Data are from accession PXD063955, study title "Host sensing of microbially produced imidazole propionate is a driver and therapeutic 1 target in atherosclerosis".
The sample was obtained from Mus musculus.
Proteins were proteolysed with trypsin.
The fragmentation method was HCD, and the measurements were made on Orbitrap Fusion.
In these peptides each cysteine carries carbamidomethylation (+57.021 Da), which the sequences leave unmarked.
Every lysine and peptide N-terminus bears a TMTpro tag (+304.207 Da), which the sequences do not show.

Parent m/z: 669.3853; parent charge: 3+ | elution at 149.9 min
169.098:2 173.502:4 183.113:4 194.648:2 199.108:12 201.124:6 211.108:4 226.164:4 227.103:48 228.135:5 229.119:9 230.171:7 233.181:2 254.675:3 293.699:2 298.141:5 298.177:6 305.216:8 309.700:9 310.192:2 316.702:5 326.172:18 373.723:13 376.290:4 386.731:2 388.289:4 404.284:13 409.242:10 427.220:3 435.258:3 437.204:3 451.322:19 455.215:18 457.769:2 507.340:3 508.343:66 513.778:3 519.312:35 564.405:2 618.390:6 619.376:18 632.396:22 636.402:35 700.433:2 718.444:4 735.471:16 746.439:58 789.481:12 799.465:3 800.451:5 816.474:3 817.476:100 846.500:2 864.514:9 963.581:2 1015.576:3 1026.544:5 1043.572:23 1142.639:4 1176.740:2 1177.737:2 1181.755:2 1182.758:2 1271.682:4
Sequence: VDINAPEVEVQGK
Estimated probability: 99%
Mods: only the fixed ones; Elemental formula: C76[13C]14H150N18[15N]4O28; Theoretical neutral mass: 2005.1341 Da; Mass error: -0.0 ppm; Explained intensity: 85%; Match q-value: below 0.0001; Source protein: AHNAK nucleoprotein (Ahnak, E9Q616); Location: 3113-3125; Protein's organism: Mus musculus; Residues the ladder does not order: P6-E7
Peak assignments:
169.098 2 internal AP
173.502 4 unassigned
183.113 4 unassigned
194.648 2 unassigned
199.108 12 internal PE-CO
201.124 6 internal DI-CO
211.108 4 unassigned
226.164 4 y(1)(2+)
227.103 48 internal PE
228.135 5 internal IN
229.119 9 internal DI
230.171 7 unassigned
233.181 2 unassigned
254.675 3 y(2)(2+)
293.699 2 unassigned
298.141 5 internal APE
298.177 6 unassigned
305.216 8 whole tag
309.700 9 unassigned
310.192 2 y(3)-NH3(2+)
316.702 5 unassigned
326.172 18 internal PEV
373.723 13 unassigned
376.290 4 a(1)
386.731 2 unassigned
388.289 4 unassigned
404.284 13 b(1)
409.242 10 unassigned
427.220 3 unassigned
435.258 3 unassigned
437.204 3 unassigned
451.322 19 y(1)
455.215 18 internal PEVE
457.769 2 unassigned
507.340 3 unassigned
508.343 66 y(2)
513.778 3 unassigned
519.312 35 b(2)
564.405 2 unassigned
618.390 6 y(3)-H2O
619.376 18 y(3)-NH3
632.396 22 b(3)
636.402 35 y(3)
700.433 2 unassigned
718.444 4 y(4)-NH3
735.471 16 y(4)
746.439 58 b(4)
789.481 12 a(5)
799.465 3 b(5)-H2O
800.451 5 b(5)-NH3
816.474 3 unassigned
817.476 100 b(5)
846.500 2 y(5)-H2O
864.514 9 y(5)
963.581 2 y(6)
1015.576 3 a(7)
1026.544 5 b(7)-NH3
1043.572 23 b(7)
1142.639 4 b(8)
1176.740 2 unassigned
1177.737 2 unassigned
1181.755 2 unassigned
1182.758 2 unassigned
1271.682 4 b(9)